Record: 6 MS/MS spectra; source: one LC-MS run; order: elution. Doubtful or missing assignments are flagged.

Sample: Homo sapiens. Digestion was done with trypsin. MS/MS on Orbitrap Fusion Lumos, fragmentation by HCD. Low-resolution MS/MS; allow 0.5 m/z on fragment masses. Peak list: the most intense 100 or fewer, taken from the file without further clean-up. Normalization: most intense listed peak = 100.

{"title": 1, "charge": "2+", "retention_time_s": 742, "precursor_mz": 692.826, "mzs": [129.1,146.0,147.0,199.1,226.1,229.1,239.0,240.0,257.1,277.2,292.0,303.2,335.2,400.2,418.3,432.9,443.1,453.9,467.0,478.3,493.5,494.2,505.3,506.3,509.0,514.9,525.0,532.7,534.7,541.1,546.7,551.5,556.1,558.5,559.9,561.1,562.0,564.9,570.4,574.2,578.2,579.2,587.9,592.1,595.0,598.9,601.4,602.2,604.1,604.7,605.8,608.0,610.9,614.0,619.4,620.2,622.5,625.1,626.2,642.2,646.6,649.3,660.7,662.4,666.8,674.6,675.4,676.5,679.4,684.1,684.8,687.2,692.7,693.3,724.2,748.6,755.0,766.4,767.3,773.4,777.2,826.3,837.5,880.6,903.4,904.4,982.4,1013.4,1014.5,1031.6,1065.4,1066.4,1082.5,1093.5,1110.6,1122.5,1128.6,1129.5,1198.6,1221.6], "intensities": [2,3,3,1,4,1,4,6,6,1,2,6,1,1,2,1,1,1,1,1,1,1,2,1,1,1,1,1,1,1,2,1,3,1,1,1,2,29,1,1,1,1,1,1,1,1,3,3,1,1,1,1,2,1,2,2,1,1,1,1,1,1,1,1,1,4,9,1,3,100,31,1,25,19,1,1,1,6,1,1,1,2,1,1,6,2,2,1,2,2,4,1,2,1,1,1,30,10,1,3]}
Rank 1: QQPQHSSSSN[Deamidated]GVK - 0.99
Modified residues: deamidation on N10
Protein match: Myelin expression factor 2 (MYEF2, Q9P2K5)
Location: 41-53
Assignments: precursor-H2O++ 684.1, y(11) 1128.6, y(11)++ 564.9, y(11) 13C 1129.5, b(2) 257.1, y(8) 766.4, y(9) 903.4, y(3) 303.2, b(2)-NH3 240.0, b(2)-H2O 239.0, b(10)-NH3 1065.4, b(5)-NH3 602.2, b(12)-NH3 1221.6, y(7) 679.4, b(5)-H2O 601.4, y(1)-H2O 129.1, y(9) 13C 904.4, b(5) 619.4, b(10)-NH3 13C 1066.4, y(8) 13C 767.3

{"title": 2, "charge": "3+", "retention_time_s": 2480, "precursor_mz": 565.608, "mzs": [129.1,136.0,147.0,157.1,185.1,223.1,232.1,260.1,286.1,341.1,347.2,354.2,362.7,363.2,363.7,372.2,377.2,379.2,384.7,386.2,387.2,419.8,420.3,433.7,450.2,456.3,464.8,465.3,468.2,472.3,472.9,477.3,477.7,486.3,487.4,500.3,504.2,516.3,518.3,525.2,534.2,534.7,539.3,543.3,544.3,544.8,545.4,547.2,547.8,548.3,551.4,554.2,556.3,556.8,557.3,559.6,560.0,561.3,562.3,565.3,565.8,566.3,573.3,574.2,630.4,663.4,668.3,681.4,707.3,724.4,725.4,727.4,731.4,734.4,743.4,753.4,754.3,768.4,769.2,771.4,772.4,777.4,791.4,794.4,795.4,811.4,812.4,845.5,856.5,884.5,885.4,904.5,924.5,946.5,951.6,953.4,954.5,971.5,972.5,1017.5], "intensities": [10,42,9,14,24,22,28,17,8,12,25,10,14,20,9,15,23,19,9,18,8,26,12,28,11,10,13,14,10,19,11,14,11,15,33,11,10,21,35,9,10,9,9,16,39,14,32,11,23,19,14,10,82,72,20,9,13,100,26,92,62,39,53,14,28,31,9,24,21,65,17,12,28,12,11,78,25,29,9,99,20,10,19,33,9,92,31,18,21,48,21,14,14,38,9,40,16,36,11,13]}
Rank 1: RTEEGPTLSYGR[Deamidated]DGR - 0.90
Modified residues: citrullination on R12
Protein match: Matrin-3 (MATR3, P43243)
Location: 149-163
Assignments: y(5) 561.3, b(7) 771.4, y(7) 811.4, y(6) 724.4, b(5) 573.3, b(8) 884.5, imm Y 136.0, b(9) 971.5, y(7) 13C 812.4, y(2) 232.1, y(5) 13C 562.3, y(3) 347.2, y(6)-NH3 707.3, b(4) 516.3, b(8) 13C 885.4, b(7) 13C 772.4, b(7)++ 386.2, y(6) 13C 725.4, y(5)-H2O 543.3, b(9)++ or y(4)-H2O 486.3, b(5) 13C 574.2, y(8) 924.5, b(9) 13C 972.5, a(1) 129.1, y(4) 504.2

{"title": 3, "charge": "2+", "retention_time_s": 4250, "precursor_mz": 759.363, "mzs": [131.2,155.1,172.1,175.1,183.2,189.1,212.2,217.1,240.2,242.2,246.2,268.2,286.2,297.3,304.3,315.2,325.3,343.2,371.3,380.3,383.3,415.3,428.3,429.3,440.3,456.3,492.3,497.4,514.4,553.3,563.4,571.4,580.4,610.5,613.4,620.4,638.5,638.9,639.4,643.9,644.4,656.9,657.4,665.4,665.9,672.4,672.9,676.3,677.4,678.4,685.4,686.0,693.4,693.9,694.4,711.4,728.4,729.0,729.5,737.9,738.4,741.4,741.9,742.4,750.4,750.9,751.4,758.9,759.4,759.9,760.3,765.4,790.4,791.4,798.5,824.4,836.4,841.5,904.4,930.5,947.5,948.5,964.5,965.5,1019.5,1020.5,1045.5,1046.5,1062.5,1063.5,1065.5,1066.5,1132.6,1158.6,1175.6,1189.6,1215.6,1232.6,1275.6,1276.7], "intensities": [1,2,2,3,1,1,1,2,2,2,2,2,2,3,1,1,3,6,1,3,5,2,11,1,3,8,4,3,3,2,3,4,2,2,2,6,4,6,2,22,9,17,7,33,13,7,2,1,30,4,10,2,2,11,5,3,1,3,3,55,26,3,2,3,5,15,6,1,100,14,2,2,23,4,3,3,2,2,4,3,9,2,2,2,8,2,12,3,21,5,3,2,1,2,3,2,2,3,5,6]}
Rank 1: MGPGIDR[Deamidated]LGGAGMER - 0.90
Modified residues: citrullination on R7
Protein match: Heterogeneous nuclear ribonucleoprotein M (HNRNPM, P52272)
Location: 404-418
Assignments: y(13)++ 665.4, y(7) 677.4, y(8) 790.4, y(10) 1062.5, y(10)-NH3 1045.5, a(5) 428.3, y(14)++ 693.9, y(9) 947.5, b(5) 456.3, b(14)++ 672.4, y(6) 620.4, b(4) 343.2, y(10) 13C 1063.5, precursor-H2O++ 750.4, y(4) 492.3, y(8) 13C 791.4, b(6) 571.4, y(7) 13C 678.4, b(8)-NH3 824.4, y(12) 1232.6, y(1) 175.1, y(9)-NH3 930.5, y(11) 1175.6, y(10)-NH3 13C 1046.5, y(5) 563.4, b(4)-H2O 325.3, b(7)-NH3 711.4, b(12)-H2O 1065.5, y(11)-NH3 1158.6, y(9) 13C 948.5, b(3)-H2O 268.2, b(8) 841.5, b(6)-H2O 553.3, a(4) 315.2, b(7) 728.4, y(2) 304.3, b(2) 189.1

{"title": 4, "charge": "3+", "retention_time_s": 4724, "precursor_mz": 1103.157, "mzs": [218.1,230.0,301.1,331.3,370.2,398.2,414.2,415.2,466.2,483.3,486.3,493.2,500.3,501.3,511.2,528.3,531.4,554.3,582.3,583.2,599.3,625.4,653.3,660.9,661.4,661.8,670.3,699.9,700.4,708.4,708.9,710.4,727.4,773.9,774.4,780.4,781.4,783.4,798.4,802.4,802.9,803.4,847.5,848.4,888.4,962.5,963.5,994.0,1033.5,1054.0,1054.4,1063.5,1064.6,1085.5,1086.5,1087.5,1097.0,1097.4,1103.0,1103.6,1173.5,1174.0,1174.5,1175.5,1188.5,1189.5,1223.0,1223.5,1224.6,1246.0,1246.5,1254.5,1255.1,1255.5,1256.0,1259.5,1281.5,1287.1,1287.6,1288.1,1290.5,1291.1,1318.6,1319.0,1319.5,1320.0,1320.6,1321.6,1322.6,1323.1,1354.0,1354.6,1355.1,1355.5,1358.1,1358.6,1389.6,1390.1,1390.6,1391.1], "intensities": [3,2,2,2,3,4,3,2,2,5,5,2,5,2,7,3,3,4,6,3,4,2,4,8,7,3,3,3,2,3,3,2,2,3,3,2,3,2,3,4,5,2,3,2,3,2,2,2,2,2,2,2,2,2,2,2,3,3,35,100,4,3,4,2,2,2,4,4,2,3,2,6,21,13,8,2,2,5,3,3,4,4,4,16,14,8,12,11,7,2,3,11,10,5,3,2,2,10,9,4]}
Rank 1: ANDGGLAAGAPAM[Oxidation]HMASYGPEPC[Carbamidomethyl]TDNSDSLIAK with an M+2 precursor - 0.70; ANDGGLAAGAPAMHM[Oxidation]ASYGPEPC[Carbamidomethyl]TDNSDSLIAK with an M+2 precursor - 0.15; ANDGGLAAGAPAM[Oxidation]HMASYGPEPC[Carbamidomethyl]TDN[Deamidated]SDSLIAK with an M+1 precursor - 0.05
Protein match: A-kinase anchor protein 8 (AKAP8, O43823)
Location: 63-95
Assignments, assuming the first: y(25)++ 1319.0, y(26)++ 1354.6, y(27)++ 1390.1, y(12)++ 660.9, b(6)-NH3 511.2, y(23)++ 1254.5, b(26)++ 1287.1, b(5)-NH3 398.2, b(7) 599.3, b(8)-NH3 653.3, y(11) 1223.5, b(6) 528.3, y(5) 531.4, y(8) 847.5, y(20)++ 1097.0, b(10) 798.4, y(2) 218.1, b(8) 670.3, b(10)-NH3 781.4, y(10) 1063.5, y(9) 962.5, b(9) 727.4, y(3) 331.3, y(8) 13C 848.4, b(10)-H2O 780.4, b(3) 301.1, y(11) 13C 1224.6, y(9) 13C 963.5

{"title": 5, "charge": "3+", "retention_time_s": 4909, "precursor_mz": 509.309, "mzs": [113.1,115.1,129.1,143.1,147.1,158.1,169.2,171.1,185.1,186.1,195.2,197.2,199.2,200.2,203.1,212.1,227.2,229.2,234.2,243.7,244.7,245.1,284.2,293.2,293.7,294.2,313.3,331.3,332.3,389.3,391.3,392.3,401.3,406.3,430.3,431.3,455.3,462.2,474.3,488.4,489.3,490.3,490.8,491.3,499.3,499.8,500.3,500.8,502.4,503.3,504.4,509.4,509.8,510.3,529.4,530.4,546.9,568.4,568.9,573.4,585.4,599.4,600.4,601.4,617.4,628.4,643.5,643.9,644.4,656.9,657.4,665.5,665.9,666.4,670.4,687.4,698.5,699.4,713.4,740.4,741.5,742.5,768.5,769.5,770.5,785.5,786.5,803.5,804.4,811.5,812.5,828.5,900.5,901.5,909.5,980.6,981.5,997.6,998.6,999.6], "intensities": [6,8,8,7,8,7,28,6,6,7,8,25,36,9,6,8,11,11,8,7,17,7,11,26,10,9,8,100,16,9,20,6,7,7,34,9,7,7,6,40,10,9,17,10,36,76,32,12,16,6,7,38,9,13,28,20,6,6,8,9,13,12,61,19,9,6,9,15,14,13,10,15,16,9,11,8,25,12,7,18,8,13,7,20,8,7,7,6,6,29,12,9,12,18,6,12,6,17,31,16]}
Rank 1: VPPPPPIAR[Deamidated]AVVPSK - 0.90
Modified residues: citrullination on R9
Protein match: Heterogeneous nuclear ribonucleoproteins C1/C2 (HNRNPC, P07910)
Location: 143-157
Assignments: y(3) 331.3, y(6) 600.4, b(5) 488.4, b(10)++ 499.3, y(4) 430.3, y(8)-NH3 811.5, a(2) 169.2, y(5) 529.4, b(2) 197.2, b(7) 698.5, b(4) 391.3, b(8) 769.5, y(6) 13C 601.4, b(10) 997.6, y(13)++ 665.5, b(6) 585.4, y(8)-NH3 13C 812.5, b(7) 13C 699.4, b(5) 13C 489.3, y(4) 13C 431.3, y(8) 828.5, y(1) 147.1, b(8) 13C 770.5, y(1)-H2O 129.1, y(2) 234.2, y(3)-H2O 313.3, b(4) 13C 392.3, b(9)-NH3 909.5

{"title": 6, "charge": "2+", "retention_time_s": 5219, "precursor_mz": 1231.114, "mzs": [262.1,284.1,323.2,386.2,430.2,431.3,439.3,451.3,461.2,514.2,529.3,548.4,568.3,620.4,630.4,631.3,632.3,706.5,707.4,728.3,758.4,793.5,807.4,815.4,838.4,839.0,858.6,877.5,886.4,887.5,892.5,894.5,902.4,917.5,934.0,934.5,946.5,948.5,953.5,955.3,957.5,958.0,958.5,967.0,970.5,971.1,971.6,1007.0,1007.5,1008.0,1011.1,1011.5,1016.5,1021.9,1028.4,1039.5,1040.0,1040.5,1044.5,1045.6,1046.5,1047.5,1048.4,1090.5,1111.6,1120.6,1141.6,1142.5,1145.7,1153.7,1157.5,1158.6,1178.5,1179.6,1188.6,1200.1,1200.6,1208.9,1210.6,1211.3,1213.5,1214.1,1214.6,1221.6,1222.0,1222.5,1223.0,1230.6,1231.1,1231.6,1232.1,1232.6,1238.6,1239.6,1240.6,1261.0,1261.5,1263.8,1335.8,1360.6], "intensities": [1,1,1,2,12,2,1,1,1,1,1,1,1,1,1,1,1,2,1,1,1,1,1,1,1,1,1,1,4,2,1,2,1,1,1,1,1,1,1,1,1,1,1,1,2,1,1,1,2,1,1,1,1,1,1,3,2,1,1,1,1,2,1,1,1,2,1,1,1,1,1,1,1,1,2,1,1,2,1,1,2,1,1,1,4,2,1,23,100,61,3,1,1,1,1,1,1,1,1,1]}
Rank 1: GRGDWSVGAPGGVQEITYTVPADK with an M+1 precursor - 0.98
Modified residues: none
Protein match: Far upstream element-binding protein 3 (FUBP3, Q96I24)
Location: 342-365
Assignments: y(4) 430.2, b(9) 886.4, precursor-H2O++ 1222.0, y(9) 1007.5, y(4) 13C 431.3, b(9) 13C 887.5, b(4) 386.2, y(8) 894.5, b(11) 1040.5, y(5) 529.3, y(8)-NH3 877.5, b(7) 758.4, y(6) 630.4, y(7) 793.5, b(13)-NH3 1179.6, y(2) 262.1, b(13)-H2O 1178.5, b(8) 815.4